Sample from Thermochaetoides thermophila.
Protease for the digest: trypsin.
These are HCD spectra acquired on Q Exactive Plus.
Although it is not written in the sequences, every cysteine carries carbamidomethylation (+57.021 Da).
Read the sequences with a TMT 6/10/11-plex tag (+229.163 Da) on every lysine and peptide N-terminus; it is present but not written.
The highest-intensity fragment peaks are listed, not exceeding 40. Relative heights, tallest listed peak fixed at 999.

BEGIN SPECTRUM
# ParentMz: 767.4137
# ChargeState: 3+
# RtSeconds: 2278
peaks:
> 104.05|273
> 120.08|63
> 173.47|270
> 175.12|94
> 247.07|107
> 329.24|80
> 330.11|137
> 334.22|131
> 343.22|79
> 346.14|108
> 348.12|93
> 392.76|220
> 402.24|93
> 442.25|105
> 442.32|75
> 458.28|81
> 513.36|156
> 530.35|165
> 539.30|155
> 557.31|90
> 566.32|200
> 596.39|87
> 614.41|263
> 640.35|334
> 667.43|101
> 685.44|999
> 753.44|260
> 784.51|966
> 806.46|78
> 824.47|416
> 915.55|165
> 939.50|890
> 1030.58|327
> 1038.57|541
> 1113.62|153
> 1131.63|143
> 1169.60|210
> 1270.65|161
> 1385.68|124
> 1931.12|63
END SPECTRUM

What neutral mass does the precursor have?
2299.219 Da, i.e. (m/z − 1.00728) × 3.

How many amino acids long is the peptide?
It contains 19 residues.

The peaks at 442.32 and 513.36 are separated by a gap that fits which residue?
Gap: 71.04 | Match: alanine (A) | Residue mass: 71.04

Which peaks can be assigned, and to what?
b5 685.44, b6 784.51, y8 939.50, y9 1038.57, y7 824.47, y5 640.35, b8 1030.58, imm M 104.05, b4 614.41, y6 753.44, y10 1169.60, b7 915.55, y11 1270.65, b3 513.36, y4 539.30, b9-H2O 1113.62, b9 1131.63, internal MDT-H2O 330.11, y12 1385.68, internal VMD 346.14, internal MD 247.07, b5-H2O 667.43, y1 175.12, internal MDT 348.12, y3 402.24, b4-H2O 596.39, b1 329.24, y7-H2O 806.46, b2 442.32

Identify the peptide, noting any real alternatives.
VLATAVMDTMVDALTHNLR - 99%

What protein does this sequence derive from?
Armadillo-like helical domain-containing protein (CTHT_0000950, G0RYX8, Chaetomium thermophilum), residues 451 to 469.